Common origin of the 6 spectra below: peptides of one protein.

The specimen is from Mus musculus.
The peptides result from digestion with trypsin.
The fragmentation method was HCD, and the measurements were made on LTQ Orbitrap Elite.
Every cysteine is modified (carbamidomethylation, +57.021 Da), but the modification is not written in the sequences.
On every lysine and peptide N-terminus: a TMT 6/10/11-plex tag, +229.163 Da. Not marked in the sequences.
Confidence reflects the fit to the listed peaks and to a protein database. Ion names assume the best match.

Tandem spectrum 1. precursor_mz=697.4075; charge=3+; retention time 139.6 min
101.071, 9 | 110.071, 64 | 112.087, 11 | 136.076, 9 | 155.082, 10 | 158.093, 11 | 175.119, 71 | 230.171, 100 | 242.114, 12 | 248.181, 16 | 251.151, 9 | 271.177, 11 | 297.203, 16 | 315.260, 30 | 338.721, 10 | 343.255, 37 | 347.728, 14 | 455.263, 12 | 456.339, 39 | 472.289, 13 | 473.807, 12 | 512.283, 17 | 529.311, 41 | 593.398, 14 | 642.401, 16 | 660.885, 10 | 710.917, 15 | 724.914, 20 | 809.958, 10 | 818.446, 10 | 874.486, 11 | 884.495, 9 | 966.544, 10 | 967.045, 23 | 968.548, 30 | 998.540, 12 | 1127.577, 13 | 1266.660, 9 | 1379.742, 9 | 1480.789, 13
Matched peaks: 175.119 (y(1) +R); 472.289 (y(4) +PSL); 529.311 (y(5) +G); 642.401 (y(6) +I); 884.495 (y(8) +NQ); 998.540 (y(9) +N); 1127.577 (y(10) +E); 874.486 (y(15)++); 343.255 (b(1) +I); 456.339 (b(2) +I); 593.398 (b(3) +H); 297.203 (b(3)++); 347.728 (b(4)++ +T); 660.885 (b(9)++); 724.914 (b(10)++ +Q); 158.093 (y(1)-NH3); 271.177 (y(2)-NH3); 455.263 (y(4)-NH3); 512.283 (y(5)-NH3); 1266.660 (y(11)-NH3); 1379.742 (y(12)-NH3); 1480.789 (y(13)-NH3); 338.721 (b(4)-H2O++); 473.807 (b(6)-NH3++); 315.260 (a(1)); 155.082 (int(GP)); 242.114 (int(GPS)); 251.151 (int(IH)); 101.071 (Q immonium); 110.071 (H immonium); 112.087 (R-NH3 immonium); 230.171 (cleaved tag)
Match: IIHTLRENNQIGPSLR
How sure: 99%

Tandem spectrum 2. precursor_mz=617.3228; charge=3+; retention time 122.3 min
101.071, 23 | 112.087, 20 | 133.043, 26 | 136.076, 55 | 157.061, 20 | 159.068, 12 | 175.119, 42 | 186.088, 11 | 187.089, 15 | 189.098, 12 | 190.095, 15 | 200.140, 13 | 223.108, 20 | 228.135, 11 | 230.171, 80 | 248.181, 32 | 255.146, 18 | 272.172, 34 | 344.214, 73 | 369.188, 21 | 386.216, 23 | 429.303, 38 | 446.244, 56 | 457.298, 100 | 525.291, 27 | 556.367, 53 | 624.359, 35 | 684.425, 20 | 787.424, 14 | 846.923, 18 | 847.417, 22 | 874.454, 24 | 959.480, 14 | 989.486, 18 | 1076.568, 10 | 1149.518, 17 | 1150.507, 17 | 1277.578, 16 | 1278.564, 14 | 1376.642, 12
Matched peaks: 175.119 (y(1) +R); 272.172 (y(2) +P); 386.216 (y(3) +N); 446.244 (y(7)++); 344.214 (b(1) +N); 457.298 (b(2) +I); 556.367 (b(3) +V); 684.425 (b(4) +Q); 959.480 (b(6) +CD); 255.146 (y(2)-NH3); 369.188 (y(3)-NH3); 525.291 (y(4)-NH3); 624.359 (y(5)-NH3); 787.424 (y(6)-NH3); 874.454 (y(7)-NH3); 989.486 (y(8)-NH3); 1149.518 (y(9)-NH3); 1277.578 (y(10)-NH3); 1376.642 (y(11)-NH3); 429.303 (a(2)); 200.140 (int(VQ-CO)); 228.135 (int(VQ)); 101.071 (Q immonium); 112.087 (R-NH3 immonium); 133.043 (C(cam) immonium); 136.076 (Y immonium); 230.171 (cleaved tag)
Match: NIVQCDSYVRNPR
How sure: 99%

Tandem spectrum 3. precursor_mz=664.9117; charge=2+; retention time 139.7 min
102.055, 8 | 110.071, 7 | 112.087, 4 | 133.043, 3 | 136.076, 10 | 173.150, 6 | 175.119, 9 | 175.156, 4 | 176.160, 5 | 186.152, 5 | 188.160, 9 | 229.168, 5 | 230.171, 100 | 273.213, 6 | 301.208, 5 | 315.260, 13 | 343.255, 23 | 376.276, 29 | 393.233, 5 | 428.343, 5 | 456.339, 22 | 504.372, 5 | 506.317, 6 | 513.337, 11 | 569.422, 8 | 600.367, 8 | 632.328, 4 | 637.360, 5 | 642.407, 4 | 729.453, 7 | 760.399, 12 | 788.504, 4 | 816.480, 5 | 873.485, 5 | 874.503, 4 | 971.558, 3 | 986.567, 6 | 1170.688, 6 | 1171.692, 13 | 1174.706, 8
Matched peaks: 376.276 (y(1) +K); 513.337 (y(2) +H); 600.367 (y(3) +S); 760.399 (y(4) +C); 873.485 (y(5) +I); 986.567 (y(6) +L); 343.255 (b(1) +L); 456.339 (b(2) +L); 569.422 (b(3) +I); 729.453 (b(4) +C); 816.480 (b(5) +S); 315.260 (a(1)); 428.343 (a(2)); 110.071 (H immonium); 133.043 (C(cam) immonium); 230.171 (cleaved tag)
Match: LLICSHK
How sure: 99%

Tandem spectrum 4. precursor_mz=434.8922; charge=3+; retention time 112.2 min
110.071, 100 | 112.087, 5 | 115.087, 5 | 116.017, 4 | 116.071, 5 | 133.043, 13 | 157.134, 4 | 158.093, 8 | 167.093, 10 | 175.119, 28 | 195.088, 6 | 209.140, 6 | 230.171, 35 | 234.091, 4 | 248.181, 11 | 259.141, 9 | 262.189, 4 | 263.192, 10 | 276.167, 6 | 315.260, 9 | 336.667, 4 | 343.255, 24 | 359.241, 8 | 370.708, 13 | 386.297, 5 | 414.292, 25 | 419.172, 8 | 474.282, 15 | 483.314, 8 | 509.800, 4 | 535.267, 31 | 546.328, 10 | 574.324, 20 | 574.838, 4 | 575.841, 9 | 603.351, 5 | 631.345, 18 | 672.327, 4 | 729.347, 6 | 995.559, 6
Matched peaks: 175.119 (y(1) +R); 276.167 (y(2) +T); 535.267 (y(4) +VC); 672.327 (y(5) +H); 336.667 (y(5)++); 729.347 (y(6) +G); 343.255 (b(1) +L); 414.292 (b(2) +A); 574.324 (b(3) +C); 631.345 (b(4) +G); 158.093 (y(1)-NH3); 259.141 (y(2)-NH3); 419.172 (y(3)-NH3); 315.260 (a(1)); 386.297 (a(2)); 546.328 (a(3)); 603.351 (a(4)); 167.093 (int(GH-CO)); 195.088 (int(GH)); 110.071 (H immonium); 112.087 (R-NH3 immonium); 133.043 (C(cam) immonium); 230.171 (cleaved tag)
Match: LACGHVCTR
How sure: 99%

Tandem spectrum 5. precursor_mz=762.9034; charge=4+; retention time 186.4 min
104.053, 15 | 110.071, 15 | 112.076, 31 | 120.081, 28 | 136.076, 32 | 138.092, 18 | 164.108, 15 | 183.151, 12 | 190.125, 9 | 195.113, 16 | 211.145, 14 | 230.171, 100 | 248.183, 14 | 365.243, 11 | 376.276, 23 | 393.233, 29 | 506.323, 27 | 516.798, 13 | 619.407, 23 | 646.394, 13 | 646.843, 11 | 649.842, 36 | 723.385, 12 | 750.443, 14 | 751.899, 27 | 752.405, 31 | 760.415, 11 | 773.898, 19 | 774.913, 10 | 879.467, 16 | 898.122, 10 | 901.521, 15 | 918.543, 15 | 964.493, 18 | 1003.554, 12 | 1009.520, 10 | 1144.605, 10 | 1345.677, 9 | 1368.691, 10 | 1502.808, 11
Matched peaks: 376.276 (y(1) +K); 918.543 (y(6)); 516.798 (y(7)++ +N); 646.843 (y(9)++ +ME); 1502.808 (y(11) +PL); 751.899 (y(11)++); 393.233 (b(1) +Y); 506.323 (b(2) +L); 619.407 (b(3) +L); 750.443 (b(4) +M); 649.842 (b(9)++); 723.385 (b(10)++ +F); 773.898 (b(11)++ +T); 646.394 (y(3)-NH3); 901.521 (y(6)-NH3); 1144.605 (y(8)-NH3); 1003.554 (b(7)-NH3); 365.243 (a(1)); 183.151 (int(PL-CO)); 211.145 (int(PL)); 104.053 (M immonium); 120.081 (F immonium); 136.076 (Y immonium); 230.171 (cleaved tag); 752.405 (y(11)++ isotope)
Match: YLLMGGRYDFTPLMENPSAMRK
How sure: 99%

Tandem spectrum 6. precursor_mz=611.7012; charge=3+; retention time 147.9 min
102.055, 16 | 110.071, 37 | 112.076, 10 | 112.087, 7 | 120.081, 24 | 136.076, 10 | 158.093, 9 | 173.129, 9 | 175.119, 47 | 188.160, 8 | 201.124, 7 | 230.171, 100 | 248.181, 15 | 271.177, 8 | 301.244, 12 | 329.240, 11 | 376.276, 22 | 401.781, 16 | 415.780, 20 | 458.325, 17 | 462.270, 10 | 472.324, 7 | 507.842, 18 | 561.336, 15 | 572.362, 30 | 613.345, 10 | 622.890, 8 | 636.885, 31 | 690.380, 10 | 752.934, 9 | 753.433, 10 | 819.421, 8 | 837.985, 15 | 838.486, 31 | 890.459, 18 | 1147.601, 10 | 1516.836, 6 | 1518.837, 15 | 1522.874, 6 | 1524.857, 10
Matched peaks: 175.119 (y(1) +R); 462.270 (y(4) +SSI); 561.336 (y(5) +V); 690.380 (y(6) +E); 819.421 (y(7) +E); 890.459 (y(8) +A); 1147.601 (y(11) +GSI); 752.934 (y(12)++ +K); 329.240 (b(1) +V); 415.780 (b(4)++ +KGS); 472.324 (b(5)++ +I); 507.842 (b(6)++ +A); 572.362 (b(7)++ +E); 636.885 (b(8)++ +E); 158.093 (y(1)-NH3); 271.177 (y(2)-NH3); 301.244 (a(1)); 173.129 (int(SI-CO)); 201.124 (int(SI)); 102.055 (E immonium); 112.087 (R-NH3 immonium); 230.171 (cleaved tag); 753.433 (y(12)++ isotope)
Match: VKGSIAEEVSSIR
How sure: 99%

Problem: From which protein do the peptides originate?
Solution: NFX1-type zinc finger-containing protein 1 (Znfx1, Q8R151).